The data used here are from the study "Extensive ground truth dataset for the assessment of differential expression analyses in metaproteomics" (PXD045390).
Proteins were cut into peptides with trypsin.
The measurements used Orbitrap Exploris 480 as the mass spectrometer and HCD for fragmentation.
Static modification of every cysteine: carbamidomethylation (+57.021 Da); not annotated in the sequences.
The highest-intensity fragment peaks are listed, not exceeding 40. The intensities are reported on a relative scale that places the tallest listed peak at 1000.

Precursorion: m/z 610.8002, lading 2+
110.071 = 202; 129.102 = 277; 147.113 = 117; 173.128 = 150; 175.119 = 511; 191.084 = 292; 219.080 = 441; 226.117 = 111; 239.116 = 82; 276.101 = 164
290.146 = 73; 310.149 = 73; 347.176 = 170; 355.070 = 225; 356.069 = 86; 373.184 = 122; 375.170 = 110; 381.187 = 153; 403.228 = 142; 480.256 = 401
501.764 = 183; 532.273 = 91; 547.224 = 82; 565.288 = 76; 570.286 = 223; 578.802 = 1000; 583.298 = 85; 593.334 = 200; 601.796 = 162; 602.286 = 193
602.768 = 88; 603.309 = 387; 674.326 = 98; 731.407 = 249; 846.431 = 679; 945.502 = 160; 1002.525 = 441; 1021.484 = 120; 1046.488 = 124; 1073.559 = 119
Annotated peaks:
- 175.119: y(1)
- 290.146: y(2)
- 403.228: y(3)
- 532.273: y(4)
- 603.309: y(5)
- 731.407: y(6)
- 846.431: y(7)
- 945.502: y(8)
- 1002.525: y(9)
- 501.764: y(9)++
- 1073.559: y(10)
- 219.080: b(2)
- 276.101: b(3)
- 375.170: b(4)
- 1046.488: b(10)
- 191.084: a(2)
- 347.176: a(4)
- 578.802: parent-CH4SO++
- 601.796: parent-H2O++
- 602.286: parent-NH3++
Best match: M(+15.99)AGVDKAEIDR, 0.99
Modified residues: oxidation on M1
Molecular formula: C49H85N15O19S
Calculated monoisotopic mass: 1219.5867 Da
Precursor error: -0.7 ppm
Cleavages seen: 10 of 10